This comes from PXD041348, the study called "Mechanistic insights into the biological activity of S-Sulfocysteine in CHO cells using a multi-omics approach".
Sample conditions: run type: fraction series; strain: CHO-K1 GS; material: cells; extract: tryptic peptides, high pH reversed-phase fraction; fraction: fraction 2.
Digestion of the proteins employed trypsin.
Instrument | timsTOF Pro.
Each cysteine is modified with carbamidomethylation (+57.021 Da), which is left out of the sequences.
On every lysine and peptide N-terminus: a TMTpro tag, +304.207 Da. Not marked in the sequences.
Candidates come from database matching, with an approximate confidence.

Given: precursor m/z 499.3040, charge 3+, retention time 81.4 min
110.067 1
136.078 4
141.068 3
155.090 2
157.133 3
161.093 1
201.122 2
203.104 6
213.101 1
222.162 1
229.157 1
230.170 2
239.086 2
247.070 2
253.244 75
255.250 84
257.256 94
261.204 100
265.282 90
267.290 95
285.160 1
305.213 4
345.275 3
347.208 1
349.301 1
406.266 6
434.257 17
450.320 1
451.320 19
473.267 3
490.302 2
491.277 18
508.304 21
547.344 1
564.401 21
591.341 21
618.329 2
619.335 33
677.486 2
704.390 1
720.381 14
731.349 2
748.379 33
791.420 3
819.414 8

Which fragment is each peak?
451.320 [y1 +K], 564.401 [y2 +L], 677.486 [y3 +I], 434.257 [b1 +E], 491.277 [b2 +G], 619.335 [b3 +Q], 748.379 [b4 +E], 819.414 [b5 +A], 473.267 [b2-H2O], 731.349 [b4-NH3], 591.341 [a3], 720.381 [a4], 791.420 [a5], 305.213 [intact tag]

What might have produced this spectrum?
EGQEAILK
How sure: 99%
Runners-up: none

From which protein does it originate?
m7GpppX diphosphatase (Dcps, G3HFJ1), residues 246 to 253.

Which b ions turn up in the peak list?
b1, b2, b3, b4 and b5.

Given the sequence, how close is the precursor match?
Theoretical m/z = 499.3040, thus error = -0.1 ppm.